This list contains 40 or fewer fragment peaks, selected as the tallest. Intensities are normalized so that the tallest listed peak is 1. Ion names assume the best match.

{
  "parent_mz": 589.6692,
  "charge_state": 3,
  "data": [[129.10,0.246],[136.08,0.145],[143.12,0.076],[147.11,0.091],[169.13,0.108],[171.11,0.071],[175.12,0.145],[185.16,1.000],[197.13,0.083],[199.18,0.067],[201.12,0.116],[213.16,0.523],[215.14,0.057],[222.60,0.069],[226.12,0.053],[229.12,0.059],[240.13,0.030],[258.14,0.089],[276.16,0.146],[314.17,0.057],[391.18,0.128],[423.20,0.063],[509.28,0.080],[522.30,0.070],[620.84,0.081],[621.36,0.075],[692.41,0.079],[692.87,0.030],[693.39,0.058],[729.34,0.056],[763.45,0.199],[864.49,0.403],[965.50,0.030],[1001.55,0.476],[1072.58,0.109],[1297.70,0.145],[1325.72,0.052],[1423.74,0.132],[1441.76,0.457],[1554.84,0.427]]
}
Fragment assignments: 136.08 = imm(Y) | 143.12 = internal-IG-CO | 171.11 = internal-IG | 175.12 = y1 | 185.16 = a2 | 213.16 = b2 | 226.12 = internal-GPA | 240.13 = internal-PAA | 258.14 = internal-IGS | 522.30 = y4 | 620.84 = y12++ | 692.41 = y6 | 692.87 = y14++ | 763.45 = y7 | 864.49 = y8 | 1001.55 = y9 | 1297.70 = y13 | 1423.74 = y15-H2O | 1441.76 = y15 | 1554.84 = y16
Top candidate: VIIGSGPAAHTAAVYLAR
ID confidence: firm
Also possible: nothing close
Modifications: none; Mass error: +1.1 ppm; Matched intensity: 73%; Backbone bonds with an ion: 11 of 17; Protein match: Thioredoxin reductase (BJF96_g856, A0A2J8EZ65); Protein positions: 6-23; Species: Verticillium dahliae; Neutral mass: 1765.986 Da; Peptide ends: one end was not made by the enzyme

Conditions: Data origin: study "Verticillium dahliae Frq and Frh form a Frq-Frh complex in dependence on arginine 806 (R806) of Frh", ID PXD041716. Taxon: Verticillium dahliae JR2. Sample details: strain: JR2; material: mycelium; medium: simulated xylem medium; time: 2 days; extract: GFP pull-down eluate. Cleaved with trypsin. The mass spectrometer used for acquisition was Q Exactive HF. Fragment peaks have been charge-reduced to 1+ wherever their charge could be determined.